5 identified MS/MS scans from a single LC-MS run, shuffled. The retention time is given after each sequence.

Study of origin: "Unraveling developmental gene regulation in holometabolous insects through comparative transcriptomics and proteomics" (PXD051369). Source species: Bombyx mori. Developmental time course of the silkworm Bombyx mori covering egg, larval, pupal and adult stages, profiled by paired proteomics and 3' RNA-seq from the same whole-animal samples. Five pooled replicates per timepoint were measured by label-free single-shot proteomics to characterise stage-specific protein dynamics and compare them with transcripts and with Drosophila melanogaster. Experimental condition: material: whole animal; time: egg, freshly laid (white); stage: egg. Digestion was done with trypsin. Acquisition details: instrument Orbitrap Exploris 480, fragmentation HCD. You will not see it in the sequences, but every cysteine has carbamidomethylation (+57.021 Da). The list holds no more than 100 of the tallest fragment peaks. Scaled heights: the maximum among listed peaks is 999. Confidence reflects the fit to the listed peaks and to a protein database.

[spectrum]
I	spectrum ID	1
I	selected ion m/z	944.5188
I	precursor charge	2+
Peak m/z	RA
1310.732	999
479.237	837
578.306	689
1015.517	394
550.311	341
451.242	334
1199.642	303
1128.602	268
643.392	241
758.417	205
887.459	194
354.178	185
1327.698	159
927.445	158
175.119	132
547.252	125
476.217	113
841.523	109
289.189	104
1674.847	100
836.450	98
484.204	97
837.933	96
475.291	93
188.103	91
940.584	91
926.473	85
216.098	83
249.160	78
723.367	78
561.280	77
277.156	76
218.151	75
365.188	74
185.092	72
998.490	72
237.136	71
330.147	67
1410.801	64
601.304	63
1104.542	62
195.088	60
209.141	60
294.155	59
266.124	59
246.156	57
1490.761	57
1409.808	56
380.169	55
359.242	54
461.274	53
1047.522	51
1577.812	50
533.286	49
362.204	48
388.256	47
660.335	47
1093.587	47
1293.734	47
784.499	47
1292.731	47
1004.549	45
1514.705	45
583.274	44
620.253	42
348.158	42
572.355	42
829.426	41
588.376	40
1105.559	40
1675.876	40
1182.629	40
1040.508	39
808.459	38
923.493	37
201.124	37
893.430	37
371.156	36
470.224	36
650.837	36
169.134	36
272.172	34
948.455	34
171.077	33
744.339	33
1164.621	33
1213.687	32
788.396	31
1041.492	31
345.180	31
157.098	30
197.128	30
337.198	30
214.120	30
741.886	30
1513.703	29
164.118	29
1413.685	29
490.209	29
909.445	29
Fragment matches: 218.151 [y2+]; 289.189 [y3+]; 388.256 [y4+]; 475.291 [y5+]; 588.376 [y6+]; 784.499 [y8+]; 841.523 [y9+]; 940.584 [y10+]; 1213.687 [y13+]; 1310.732 [y14+]; 1409.808 [y15+]; 214.120 [b2+]; 479.237 [b5+]; 578.306 [b6+]; 948.455 [b10+]; 1047.522 [b11+]; 1104.542 [b12+]; 601.304 [b13++]; 650.837 [b14++]; 201.124 [y2-NH3+]; 1292.731 [y14-H2O+]; 561.280 [b6-NH3+]; 741.886 [b16-H2O++]; 451.242 [a5+]; 550.311 [a6+]; 266.124 [internal AGH]; 294.155 [internal GHV]; 371.156 [internal PGTD]; 380.169 [internal NAGH]; 470.224 [internal PGTDV]; 1293.734 [y14-H2O+ isotope]; 1410.801 [y15+ isotope]
Best candidate: VNAGHVPGTDVGPVISVAAK
Assignment confidence: 0.99
Retention time: 75.1 min

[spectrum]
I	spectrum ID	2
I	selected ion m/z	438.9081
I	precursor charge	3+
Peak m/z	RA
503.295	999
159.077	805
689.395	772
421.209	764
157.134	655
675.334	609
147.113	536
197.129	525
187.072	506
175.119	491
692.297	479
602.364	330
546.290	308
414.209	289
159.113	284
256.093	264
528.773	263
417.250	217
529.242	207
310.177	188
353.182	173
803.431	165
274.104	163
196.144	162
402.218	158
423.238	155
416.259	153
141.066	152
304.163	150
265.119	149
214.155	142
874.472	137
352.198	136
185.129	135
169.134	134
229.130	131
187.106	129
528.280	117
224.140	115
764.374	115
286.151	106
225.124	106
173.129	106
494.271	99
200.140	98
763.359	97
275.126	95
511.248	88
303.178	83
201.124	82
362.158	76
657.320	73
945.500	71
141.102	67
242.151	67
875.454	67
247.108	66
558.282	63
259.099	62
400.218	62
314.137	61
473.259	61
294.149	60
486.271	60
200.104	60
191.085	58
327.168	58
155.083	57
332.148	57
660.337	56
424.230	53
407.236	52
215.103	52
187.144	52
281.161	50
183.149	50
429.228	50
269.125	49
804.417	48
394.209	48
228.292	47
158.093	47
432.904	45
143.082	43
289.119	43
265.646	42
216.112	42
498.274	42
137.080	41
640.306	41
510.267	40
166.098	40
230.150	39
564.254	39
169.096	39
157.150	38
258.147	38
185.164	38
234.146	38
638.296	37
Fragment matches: 175.119 [y1+]; 304.163 [y2+]; 417.250 [y3+]; 546.290 [y4+]; 675.334 [y5+]; 803.431 [y6+]; 402.218 [y6++]; 874.472 [y7+]; 945.500 [y8+]; 473.259 [y8++]; 242.151 [b2+]; 158.093 [y1-NH3+]; 286.151 [y2-H2O+]; 400.218 [y3-NH3+]; 528.280 [y4-H2O+]; 657.320 [y5-H2O+]; 429.228 [y7-NH3++]; 528.773 [y9-NH3++]; 224.140 [b2-H2O+]; 225.124 [b2-NH3+]; 352.198 [b3-H2O+]; 353.182 [b3-NH3+]; 423.238 [b4-H2O+]; 494.271 [b5-H2O+]; 214.155 [a2+]; 432.904 [prec-H2O+++]
Best candidate: QLQAAKEELER
Assignment confidence: 0.90
Retention time: 38.2 min

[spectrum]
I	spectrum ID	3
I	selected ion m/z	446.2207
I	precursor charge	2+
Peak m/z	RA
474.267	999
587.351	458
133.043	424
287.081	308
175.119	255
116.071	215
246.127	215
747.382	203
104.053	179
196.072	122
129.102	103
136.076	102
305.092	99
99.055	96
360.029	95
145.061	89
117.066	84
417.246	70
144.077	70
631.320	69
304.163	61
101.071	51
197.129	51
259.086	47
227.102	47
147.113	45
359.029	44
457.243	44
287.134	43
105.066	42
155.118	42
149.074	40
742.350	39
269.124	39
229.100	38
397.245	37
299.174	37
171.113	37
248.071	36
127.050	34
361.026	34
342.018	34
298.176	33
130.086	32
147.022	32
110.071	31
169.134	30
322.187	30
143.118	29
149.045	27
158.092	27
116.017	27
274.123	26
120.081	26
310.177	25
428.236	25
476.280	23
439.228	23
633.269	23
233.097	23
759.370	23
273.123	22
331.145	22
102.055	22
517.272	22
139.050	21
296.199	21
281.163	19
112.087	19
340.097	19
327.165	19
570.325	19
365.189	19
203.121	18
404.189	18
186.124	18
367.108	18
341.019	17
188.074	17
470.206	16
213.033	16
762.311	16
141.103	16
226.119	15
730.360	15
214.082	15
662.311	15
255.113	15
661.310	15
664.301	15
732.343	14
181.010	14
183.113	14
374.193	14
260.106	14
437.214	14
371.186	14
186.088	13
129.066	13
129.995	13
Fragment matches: 175.119 [y1+]; 304.163 [y2+]; 417.246 [y3+]; 474.267 [y4+]; 587.351 [y5+]; 747.382 [y6+]; 374.193 [y6++]; 145.061 [b2+]; 305.092 [b3+]; 158.092 [y1-NH3+]; 287.134 [y2-NH3+]; 457.243 [y4-NH3+]; 570.325 [y5-NH3+]; 730.360 [y6-NH3+]; 365.189 [y6-H2O++]; 127.050 [b2-H2O+]; 287.081 [b3-H2O+]; 117.066 [a2+]; 437.214 [prec-H2O++]; 143.118 [internal IG-CO]; 171.113 [internal IG]; 246.127 [internal CI-CO]; 248.071 [internal SC]; 274.123 [internal CI]; 331.145 [internal CIG]; 102.055 [immonium E]; 112.087 [immonium R-NH3]; 133.043 [immonium C(cam)]
Best candidate: GSCIGLER
Assignment confidence: 0.99
Retention time: 41.6 min

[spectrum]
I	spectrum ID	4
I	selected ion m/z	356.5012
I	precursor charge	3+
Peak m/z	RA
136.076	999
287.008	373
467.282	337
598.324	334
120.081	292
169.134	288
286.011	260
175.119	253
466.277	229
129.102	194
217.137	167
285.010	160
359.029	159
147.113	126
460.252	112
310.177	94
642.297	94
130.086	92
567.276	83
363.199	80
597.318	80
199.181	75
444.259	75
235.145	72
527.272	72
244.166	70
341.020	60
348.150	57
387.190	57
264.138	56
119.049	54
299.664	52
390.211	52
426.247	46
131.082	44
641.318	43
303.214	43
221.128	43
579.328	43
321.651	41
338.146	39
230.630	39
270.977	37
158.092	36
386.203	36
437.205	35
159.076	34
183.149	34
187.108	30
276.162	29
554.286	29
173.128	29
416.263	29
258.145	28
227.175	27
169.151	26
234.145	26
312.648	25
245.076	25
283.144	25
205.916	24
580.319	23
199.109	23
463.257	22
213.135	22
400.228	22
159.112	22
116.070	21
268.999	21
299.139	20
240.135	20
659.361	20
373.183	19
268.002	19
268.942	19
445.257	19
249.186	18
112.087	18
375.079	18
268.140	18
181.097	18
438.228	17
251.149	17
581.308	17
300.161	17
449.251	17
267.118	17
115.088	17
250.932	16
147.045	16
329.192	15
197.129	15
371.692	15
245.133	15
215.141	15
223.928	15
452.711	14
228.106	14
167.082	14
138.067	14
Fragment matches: 175.119 [y1+]; 276.162 [y2+]; 390.211 [y3+]; 527.272 [y4+]; 264.138 [y4++]; 642.297 [y5+]; 321.651 [y5++]; 452.711 [y7++]; 158.092 [y1-NH3+]; 373.183 [y3-NH3+]; 312.648 [y5-H2O++]; 299.139 [a2+]; 112.087 [immonium R-NH3]; 136.076 [immonium Y]
Best candidate: YYVDHNTR
Assignment confidence: 0.99
Retention time: 23.9 min

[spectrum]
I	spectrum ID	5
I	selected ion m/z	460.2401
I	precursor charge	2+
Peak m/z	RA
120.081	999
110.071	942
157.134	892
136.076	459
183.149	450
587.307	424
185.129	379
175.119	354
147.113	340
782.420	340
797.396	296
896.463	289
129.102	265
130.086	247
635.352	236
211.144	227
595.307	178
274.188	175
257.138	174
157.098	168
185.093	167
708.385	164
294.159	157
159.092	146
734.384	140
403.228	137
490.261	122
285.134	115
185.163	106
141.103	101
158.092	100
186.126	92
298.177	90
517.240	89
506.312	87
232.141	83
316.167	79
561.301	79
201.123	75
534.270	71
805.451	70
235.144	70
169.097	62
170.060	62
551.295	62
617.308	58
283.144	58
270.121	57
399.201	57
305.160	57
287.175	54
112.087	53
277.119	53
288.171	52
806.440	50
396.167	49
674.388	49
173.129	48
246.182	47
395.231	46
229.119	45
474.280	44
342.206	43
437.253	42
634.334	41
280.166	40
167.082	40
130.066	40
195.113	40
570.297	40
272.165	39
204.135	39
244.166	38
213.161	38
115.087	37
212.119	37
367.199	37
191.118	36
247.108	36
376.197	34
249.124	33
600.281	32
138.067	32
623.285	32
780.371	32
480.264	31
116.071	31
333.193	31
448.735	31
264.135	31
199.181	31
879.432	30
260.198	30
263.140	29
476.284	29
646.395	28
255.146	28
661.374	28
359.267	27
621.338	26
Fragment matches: 175.119 [y1+]; 506.312 [y4+]; 635.352 [y5+]; 782.420 [y6+]; 285.134 [b2+]; 264.135 [b4++]; 158.092 [y1-NH3+]; 305.160 [y2-NH3+]; 376.197 [y3-NH3+]; 396.167 [b3-H2O+]; 257.138 [a2+]; 110.071 [immonium H]; 112.087 [immonium R-NH3]; 120.081 [immonium F]
Best candidate: HFEIAFR
Assignment confidence: 0.90
Retention time: 68.0 min